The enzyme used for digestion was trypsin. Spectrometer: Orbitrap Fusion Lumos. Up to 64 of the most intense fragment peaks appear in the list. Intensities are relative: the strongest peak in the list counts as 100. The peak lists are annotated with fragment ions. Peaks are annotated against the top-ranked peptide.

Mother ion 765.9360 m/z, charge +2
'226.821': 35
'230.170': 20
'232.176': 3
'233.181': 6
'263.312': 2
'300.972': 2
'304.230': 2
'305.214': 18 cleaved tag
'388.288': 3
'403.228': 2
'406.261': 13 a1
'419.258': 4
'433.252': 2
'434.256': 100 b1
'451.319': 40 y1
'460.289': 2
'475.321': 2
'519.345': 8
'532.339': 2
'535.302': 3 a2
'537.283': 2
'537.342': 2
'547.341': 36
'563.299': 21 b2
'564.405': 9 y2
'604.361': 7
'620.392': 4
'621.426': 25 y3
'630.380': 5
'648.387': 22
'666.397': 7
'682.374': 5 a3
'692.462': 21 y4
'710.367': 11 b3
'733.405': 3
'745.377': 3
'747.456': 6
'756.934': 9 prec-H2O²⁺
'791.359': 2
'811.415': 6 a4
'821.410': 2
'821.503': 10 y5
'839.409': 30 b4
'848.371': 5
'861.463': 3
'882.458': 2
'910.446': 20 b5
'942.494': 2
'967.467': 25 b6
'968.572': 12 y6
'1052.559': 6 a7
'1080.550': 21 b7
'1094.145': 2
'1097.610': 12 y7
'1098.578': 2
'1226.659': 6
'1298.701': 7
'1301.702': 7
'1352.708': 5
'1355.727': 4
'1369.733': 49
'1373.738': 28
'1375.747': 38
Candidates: {"(+304.21)-EEFEAGIK(+304.21)": 0.99}
Modifications: a TMTpro tag on the N-terminus and a TMTpro tag on K8
Elemental formula: C57[13C]14H113N11[15N]4O21
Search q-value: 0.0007
Neutral mass: 1529.857 Da
Order not shown by the fragments: none